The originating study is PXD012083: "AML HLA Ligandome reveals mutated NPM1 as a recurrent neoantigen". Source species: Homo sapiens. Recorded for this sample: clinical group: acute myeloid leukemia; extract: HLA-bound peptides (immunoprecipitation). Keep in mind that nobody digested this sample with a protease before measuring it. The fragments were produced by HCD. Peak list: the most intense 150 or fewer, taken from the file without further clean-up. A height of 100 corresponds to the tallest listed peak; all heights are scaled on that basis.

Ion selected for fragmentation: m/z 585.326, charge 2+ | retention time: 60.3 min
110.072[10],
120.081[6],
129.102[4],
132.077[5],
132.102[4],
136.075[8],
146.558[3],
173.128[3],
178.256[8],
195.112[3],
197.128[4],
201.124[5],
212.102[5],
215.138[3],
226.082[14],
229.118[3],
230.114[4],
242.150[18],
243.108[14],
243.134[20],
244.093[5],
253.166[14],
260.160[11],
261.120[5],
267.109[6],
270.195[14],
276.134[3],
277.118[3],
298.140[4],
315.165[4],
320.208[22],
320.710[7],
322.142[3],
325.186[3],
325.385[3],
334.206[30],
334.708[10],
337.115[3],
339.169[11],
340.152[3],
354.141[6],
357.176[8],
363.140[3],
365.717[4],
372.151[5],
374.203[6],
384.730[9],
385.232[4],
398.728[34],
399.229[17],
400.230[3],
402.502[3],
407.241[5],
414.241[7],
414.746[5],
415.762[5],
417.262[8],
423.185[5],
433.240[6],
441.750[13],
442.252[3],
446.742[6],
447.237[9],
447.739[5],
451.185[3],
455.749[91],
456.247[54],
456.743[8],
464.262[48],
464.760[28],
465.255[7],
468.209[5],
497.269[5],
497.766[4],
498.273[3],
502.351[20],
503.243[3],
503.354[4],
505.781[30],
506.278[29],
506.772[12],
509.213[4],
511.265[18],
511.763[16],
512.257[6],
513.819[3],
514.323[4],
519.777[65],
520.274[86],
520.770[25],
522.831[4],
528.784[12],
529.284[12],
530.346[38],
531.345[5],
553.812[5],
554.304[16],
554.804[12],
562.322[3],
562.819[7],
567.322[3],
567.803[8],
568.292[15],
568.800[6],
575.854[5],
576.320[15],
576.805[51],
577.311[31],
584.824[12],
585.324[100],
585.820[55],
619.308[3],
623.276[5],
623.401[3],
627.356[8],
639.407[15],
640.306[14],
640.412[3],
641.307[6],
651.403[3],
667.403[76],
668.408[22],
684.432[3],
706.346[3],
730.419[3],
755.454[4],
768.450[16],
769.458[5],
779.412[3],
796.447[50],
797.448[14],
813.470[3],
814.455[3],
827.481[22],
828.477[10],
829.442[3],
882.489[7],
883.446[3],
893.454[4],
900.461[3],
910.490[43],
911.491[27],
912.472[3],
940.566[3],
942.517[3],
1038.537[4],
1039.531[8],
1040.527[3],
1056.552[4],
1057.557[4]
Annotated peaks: 132.102 -> y1, 260.160 -> y2, 374.203 -> y3, 503.243 -> y4, 640.306 -> y5, 900.461 -> y7, 1056.552 -> y8, 528.784 -> y8^2, 270.195 -> b2, 417.262 -> b3, 530.346 -> b4, 667.403 -> b5, 334.206 -> b5^2, 796.447 -> b6, 398.728 -> b6^2, 910.490 -> b7, 455.749 -> b7^2, 519.777 -> b8^2, 242.150 -> y2-18, 243.134 -> y2-17, 357.176 -> y3-17, 623.276 -> y5-17, 1039.531 -> y8-17, 520.274 -> y8-17^2, 253.166 -> b2-17, 779.412 -> b6-17, 893.454 -> b7-17, 446.742 -> b7-18^2, 447.237 -> b7-17^2, 511.265 -> b8-17^2, 502.351 -> a4, 639.407 -> a5, 768.450 -> a6, 882.489 -> a7, 576.320 -> parent-18^2, 585.324 -> parent^2, 226.082 -> int EN-18, 243.108 -> int NQ, 244.093 -> int EN, 267.109 -> int HE, 354.141 -> int ENQ-18, 372.151 -> int ENQ, 509.213 -> int HENQ, 110.072 -> imm(H), 120.081 -> imm(F), 334.708 -> b5^2+i, 399.229 -> b6^2+i, 447.739 -> b7-17^2+i, 456.247 -> b7^2+i, 503.354 -> a4+i, 511.763 -> b8-17^2+i, 520.770 -> y8-17^2+i, 529.284 -> y8^2+i, 531.345 -> b4+i, 640.412 -> a5+i, 641.307 -> y5+i, 668.408 -> b5+i, 769.458 -> a6+i, 797.448 -> b6+i, 911.491 -> b7+i, 1040.527 -> y8-17+i, 1057.557 -> y8+i
Matches: {"LRFLHENQL": "99%"}
Molecular formula: C53H84N16O14
Calculated monoisotopic mass: 1168.6353 Da
Explained intensity: 62%
Cleavages seen: 8 of 8
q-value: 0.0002
From protein: Dual specificity protein kinase CLK3 (CLK3, P49761)
Protein positions: 271-279
Organism: Homo sapiens
Observed mass: 1168.637 Da